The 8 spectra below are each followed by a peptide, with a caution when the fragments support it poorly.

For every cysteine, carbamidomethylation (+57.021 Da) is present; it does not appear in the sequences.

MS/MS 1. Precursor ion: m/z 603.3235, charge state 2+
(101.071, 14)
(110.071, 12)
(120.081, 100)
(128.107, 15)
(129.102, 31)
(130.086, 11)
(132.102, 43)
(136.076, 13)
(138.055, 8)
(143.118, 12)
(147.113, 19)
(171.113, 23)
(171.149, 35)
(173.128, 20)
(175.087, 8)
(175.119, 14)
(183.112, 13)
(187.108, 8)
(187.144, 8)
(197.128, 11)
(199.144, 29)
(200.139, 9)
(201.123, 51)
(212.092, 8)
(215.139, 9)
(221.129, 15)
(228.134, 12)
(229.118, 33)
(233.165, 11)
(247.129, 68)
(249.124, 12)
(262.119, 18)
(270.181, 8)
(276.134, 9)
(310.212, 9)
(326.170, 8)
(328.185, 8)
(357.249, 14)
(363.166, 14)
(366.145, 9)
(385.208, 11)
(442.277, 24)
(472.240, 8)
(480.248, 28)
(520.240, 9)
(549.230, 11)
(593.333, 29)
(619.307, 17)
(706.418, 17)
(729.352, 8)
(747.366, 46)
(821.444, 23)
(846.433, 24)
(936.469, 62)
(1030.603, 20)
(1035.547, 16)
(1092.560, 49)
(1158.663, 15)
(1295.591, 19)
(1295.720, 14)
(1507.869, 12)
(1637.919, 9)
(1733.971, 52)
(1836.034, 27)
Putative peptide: LGVDDLLGM(diox)LK
Estimated probability: 85%
Not ruled out: none
Precursor mass error: -4.0 ppm; Bond coverage: 8 of 10; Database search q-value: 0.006; Protein match: Sister chromatid cohesion protein PDS5 homolog B isoform X1 (LOC104231552, A0A1U7WZM7); Measured neutral mass: 1204.632 Da
Fragment assignments: 936.469 is y8 | 1092.560 is y10 | 129.102 is y1-H2O | 593.333 is y5 | 480.248 is y4 | 171.113 is b2 | 821.444 is y7 | 147.113 is y1 | 706.418 is y6 | 1035.547 is y9 | 143.118 is a2 | 385.208 is b4 | 130.086 is y1-NH3 | 270.181 is b3

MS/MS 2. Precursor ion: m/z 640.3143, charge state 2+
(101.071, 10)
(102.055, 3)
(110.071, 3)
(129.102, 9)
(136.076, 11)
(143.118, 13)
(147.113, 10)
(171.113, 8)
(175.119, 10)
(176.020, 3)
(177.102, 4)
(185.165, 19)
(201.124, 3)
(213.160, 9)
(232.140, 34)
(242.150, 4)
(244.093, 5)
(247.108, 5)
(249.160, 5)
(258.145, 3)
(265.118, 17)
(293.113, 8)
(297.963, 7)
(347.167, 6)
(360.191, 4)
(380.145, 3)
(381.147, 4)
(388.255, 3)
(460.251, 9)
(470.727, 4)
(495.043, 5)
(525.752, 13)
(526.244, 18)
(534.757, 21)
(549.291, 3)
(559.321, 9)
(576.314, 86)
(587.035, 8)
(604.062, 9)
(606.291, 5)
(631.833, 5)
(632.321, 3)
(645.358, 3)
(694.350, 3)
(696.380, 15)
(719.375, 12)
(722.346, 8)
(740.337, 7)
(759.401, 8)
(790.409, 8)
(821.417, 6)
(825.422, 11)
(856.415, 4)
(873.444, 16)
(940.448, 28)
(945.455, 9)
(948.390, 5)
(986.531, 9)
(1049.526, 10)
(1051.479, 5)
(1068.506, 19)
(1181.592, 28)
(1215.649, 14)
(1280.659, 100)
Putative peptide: EYLNNEQLQK with an M+1 precursor
Estimated probability: 85%
Not ruled out: none
Bond coverage: 6 of 9; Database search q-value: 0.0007; Measured neutral mass: 1278.614 Da (M+1 peak)
Fragment assignments: 265.118 is a2 | 873.444 is y7 | 136.076 is Y immonium | 147.113 is y1 | 101.071 is Q immonium | 986.531 is y8 | 129.102 is y1-H2O | 759.401 is y6 | 293.113 is b2 | 856.415 is y7-NH3 | 388.255 is y3 | 258.145 is y2-NH3 | 102.055 is a1 | 645.358 is y5

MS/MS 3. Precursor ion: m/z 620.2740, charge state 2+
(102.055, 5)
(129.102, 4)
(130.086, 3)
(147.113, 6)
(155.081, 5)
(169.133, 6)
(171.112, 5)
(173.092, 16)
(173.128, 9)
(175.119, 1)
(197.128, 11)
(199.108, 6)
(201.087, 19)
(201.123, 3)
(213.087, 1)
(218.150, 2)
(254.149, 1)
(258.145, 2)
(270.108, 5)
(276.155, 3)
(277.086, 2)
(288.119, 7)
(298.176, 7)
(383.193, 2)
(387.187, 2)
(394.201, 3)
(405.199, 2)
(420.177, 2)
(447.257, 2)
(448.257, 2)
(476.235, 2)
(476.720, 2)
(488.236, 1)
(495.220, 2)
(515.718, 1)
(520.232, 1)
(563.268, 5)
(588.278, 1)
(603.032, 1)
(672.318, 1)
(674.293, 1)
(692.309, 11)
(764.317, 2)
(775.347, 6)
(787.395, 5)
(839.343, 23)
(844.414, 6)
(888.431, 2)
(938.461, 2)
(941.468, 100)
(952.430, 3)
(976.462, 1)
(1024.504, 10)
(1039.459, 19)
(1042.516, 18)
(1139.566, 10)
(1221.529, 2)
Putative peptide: no peptide assigned
Measured neutral mass: 1238.533 Da

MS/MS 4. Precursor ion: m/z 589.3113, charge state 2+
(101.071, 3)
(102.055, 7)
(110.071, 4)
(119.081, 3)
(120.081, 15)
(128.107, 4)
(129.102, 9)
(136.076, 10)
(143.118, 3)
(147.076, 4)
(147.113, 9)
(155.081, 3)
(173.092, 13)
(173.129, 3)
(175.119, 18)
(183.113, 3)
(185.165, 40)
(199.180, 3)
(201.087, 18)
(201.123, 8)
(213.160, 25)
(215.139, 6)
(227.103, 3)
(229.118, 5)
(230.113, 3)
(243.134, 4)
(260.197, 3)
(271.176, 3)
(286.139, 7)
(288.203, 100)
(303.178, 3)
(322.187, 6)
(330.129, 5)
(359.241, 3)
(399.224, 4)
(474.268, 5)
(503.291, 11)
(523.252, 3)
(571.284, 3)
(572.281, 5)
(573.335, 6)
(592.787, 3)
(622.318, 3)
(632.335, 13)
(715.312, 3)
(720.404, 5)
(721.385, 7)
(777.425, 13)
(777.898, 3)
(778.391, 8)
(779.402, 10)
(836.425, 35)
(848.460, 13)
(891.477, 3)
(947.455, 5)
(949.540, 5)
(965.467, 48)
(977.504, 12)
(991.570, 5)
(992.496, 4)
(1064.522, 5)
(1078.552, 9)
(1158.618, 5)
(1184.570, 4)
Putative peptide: unassigned
Measured neutral mass: 1176.608 Da

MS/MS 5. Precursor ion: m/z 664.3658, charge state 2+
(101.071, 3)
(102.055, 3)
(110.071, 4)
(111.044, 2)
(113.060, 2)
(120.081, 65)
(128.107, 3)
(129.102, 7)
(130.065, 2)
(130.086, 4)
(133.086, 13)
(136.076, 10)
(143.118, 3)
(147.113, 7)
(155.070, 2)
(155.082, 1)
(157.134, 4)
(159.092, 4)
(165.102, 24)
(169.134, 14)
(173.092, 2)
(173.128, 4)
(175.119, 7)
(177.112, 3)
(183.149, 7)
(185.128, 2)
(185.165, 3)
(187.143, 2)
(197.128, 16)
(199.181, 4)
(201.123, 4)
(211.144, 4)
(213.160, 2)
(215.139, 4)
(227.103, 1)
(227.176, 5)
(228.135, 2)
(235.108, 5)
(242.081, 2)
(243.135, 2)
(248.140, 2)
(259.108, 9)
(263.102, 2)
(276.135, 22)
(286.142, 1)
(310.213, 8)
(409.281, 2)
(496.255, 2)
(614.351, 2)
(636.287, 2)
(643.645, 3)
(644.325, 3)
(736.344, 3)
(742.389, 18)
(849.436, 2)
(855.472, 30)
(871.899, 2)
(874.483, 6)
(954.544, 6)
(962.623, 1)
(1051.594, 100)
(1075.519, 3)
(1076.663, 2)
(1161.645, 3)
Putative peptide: FQPVIVFSFSR with an M+1 precursor
Estimated probability: 99%
Not ruled out: none
Bond coverage: 6 of 10; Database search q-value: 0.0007; Measured neutral mass: 1326.717 Da (M+1 peak)
Fragment assignments: 1051.594 is y9 | 120.081 is F immonium | 855.472 is y7 | 276.135 is b2 | 742.389 is y6 | 197.128 is int PV | 169.134 is int PV-CO | 259.108 is b2-NH3 | 310.213 is int PVI | 175.119 is y1 | 954.544 is y8 | 235.108 is int FS | 101.071 is Q immonium | 185.165 is int VI-CO | 1161.645 is y10-H2O | 409.281 is int PVIV | 213.160 is int VI | 248.140 is a2 | 496.255 is y4

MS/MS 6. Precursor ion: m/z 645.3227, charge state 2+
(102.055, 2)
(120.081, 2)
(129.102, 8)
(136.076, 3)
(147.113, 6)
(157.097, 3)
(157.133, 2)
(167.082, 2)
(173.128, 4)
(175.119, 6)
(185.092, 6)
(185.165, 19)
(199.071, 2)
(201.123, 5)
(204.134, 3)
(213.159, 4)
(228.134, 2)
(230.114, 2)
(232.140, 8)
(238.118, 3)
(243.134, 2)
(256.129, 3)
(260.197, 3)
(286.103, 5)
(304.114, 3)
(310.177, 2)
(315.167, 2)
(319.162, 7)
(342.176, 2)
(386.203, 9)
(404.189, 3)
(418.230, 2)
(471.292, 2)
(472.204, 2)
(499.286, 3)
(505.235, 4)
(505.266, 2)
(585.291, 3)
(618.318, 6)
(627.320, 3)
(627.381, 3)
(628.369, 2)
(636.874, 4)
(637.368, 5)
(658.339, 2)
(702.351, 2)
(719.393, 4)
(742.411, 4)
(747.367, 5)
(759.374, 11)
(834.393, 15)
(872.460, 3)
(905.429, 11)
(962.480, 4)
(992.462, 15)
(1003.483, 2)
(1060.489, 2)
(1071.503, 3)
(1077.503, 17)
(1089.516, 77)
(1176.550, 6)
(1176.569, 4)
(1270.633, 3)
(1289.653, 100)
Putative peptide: LSPSASEITGN(deam)GR
Estimated probability: 95%
Not ruled out: none
Precursor mass error: +3.8 ppm; Bond coverage: 11 of 12; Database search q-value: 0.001; Measured neutral mass: 1288.631 Da
Fragment assignments: 1089.516 is y11 | 834.393 is y8 | 992.462 is y10 | 905.429 is y9 | 232.140 is y2 | 175.119 is y1 | 1176.550 is y12 | 618.318 is y6 | 201.123 is b2 | 747.367 is y7 | 173.128 is a2 | 505.235 is y5 | 404.189 is y4 | 238.118 is int PSA-H2O | 1071.503 is y11-H2O | 585.291 is int PSASEI | 256.129 is int PSA | 472.204 is int PSASE | 102.055 is E immonium

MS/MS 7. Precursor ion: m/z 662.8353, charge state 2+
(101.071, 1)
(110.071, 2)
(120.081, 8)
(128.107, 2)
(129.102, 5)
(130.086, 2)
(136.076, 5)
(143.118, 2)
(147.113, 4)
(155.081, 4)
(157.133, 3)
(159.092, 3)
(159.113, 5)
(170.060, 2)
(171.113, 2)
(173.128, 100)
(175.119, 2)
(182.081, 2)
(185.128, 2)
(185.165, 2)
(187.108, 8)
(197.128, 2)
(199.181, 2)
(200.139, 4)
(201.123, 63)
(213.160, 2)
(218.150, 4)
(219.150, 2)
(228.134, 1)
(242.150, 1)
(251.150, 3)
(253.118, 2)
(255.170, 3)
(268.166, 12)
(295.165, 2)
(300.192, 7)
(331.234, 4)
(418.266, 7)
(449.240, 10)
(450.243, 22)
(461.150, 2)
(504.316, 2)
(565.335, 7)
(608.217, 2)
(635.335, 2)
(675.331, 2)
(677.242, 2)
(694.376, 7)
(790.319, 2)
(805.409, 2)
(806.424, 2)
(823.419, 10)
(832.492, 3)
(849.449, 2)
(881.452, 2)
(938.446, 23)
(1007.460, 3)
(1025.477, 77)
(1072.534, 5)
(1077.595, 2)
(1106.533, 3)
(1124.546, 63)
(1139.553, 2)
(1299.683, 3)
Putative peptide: SIVSDEEFSLAK
Estimated probability: 75%
Not ruled out: none
Measured neutral mass: 1323.656 Da
Fragment assignments: 173.128 is a2 | 1025.477 is y9 | 1124.546 is y10 | 201.123 is b2 | 938.446 is y8 | 823.419 is y7 | 187.108 is int VS | 120.081 is F immonium | 565.335 is y5 | 300.192 is b3 | 694.376 is y6 | 418.266 is y4 | 159.113 is int VS-CO | 129.102 is y1-H2O | 147.113 is y1 | 218.150 is y2 | 200.139 is y2-H2O | 331.234 is y3 | 1106.533 is y10-H2O | 1007.460 is y9-H2O | 157.133 is int LA-CO | 461.150 is int SDEE | 185.165 is int IV-CO | 185.128 is int LA | 130.086 is y1-NH3 | 213.160 is int IV | 805.409 is y7-H2O

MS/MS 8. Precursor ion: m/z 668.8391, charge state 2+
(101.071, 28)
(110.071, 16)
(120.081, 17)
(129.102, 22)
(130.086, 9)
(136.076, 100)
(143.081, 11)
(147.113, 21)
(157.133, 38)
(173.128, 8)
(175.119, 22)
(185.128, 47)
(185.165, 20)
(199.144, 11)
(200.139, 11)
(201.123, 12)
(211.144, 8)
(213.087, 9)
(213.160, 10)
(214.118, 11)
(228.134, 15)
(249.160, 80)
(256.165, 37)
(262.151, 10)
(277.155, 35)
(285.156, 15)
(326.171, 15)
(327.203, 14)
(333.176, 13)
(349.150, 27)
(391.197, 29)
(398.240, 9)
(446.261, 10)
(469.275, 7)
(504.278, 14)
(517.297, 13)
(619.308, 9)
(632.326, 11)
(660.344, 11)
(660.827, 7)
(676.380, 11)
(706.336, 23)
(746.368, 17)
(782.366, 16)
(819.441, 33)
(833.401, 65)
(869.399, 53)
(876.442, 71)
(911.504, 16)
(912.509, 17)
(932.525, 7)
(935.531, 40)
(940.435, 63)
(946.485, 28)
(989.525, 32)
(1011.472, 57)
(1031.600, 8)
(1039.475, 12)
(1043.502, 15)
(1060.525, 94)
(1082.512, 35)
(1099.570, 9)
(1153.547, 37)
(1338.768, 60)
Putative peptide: YLNLSNN(deam)ALGEK
Estimated probability: 95%
Not ruled out: YLNLSN(deam)NALGEK - 5%
Positional isomers that this scan does not fully resolve.
Precursor mass error: -2.5 ppm; Bond coverage: 9 of 11; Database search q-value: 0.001; Measured neutral mass: 1335.664 Da
Fragment assignments (first sequence): 136.076 is Y immonium | 1060.525 is y10 | 249.160 is a2 | 833.401 is y8 | 277.155 is b2 | 391.197 is b3 | 946.485 is y9 | 129.102 is y1-H2O | 147.113 is y1 | 746.368 is y7 | 504.278 is b4 | 517.297 is y5 | 333.176 is y3 | 632.326 is y6 | 446.261 is y4 | 130.086 is y1-NH3

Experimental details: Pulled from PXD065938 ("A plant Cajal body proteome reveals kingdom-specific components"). Organism: Nicotiana benthamiana. The study isolates plant Cajal bodies from Nicotiana benthamiana leaves by fluorescence-activated nuclei and particle sorting of coilin-GFP-labelled particles and profiles them by label-free proteomics against nuclear input and negative-control samples. TurboID proximity labelling with Cajal body proteins as baits, against free TurboID, complements the isolated proteome. The deposited runs are search-engine peak list partitions, each pooling spectra from all samples of one experiment. Digestion was done with trypsin. Multiply charged fragments may be listed at their singly charged m/z, since the data were charge-deconvoluted.